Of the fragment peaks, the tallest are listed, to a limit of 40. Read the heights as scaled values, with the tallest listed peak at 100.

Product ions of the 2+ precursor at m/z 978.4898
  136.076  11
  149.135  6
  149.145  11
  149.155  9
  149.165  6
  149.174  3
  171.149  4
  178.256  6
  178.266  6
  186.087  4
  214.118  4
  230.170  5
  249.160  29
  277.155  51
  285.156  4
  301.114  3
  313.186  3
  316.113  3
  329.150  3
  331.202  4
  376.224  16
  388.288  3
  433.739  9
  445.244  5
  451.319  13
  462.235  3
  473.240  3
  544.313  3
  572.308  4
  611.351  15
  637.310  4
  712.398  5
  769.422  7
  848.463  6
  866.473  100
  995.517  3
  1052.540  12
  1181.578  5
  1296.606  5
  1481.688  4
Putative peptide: YLVVNADEGEPGTC[Carbamidomethyl]K[TMTpro]
Probability correct: 99%
Other candidates: n/a
Chemical formula: C78[13C]7H135N19[15N]2O29S | Calculated mass: 1954.9631 Da | Precursor mass error: +1.0 ppm | Bonds covered: 12 of 14 | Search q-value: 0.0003 | Protein: NADH dehydrogenase [ubiquinone] flavoprotein 1, mitochondrial (Ndufv1, Q91YT0) | Species: Mus musculus | Order taken from the database: Y1-L2, N5-A6
Ions assigned:
y(1): 451.319
y(2): 611.351
y(3): 712.398
y(4): 769.422
y(5): 866.473
y(6): 995.517
y(7): 1052.540
y(8): 1181.578
y(9): 1296.606
y(11): 1481.688
b(2): 277.155
b(3): 376.224
y(5)-H2O: 848.463
b(5)-NH3: 572.308
a(2): 249.160
int. NA: 186.087
int. VN: 214.118
int. VNA: 285.156
int. NAD: 301.114
int. VVN: 313.186
int. ADE: 316.113
immonium Y: 136.076

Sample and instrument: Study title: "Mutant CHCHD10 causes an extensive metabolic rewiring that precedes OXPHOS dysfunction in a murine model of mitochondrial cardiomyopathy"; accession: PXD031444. Organism: Mus musculus. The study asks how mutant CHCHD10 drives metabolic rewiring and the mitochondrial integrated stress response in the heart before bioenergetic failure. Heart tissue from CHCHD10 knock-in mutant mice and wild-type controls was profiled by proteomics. Sample details: material: heart. The digest was prepared with trypsin. Acquisition: HCD on Orbitrap Fusion Lumos.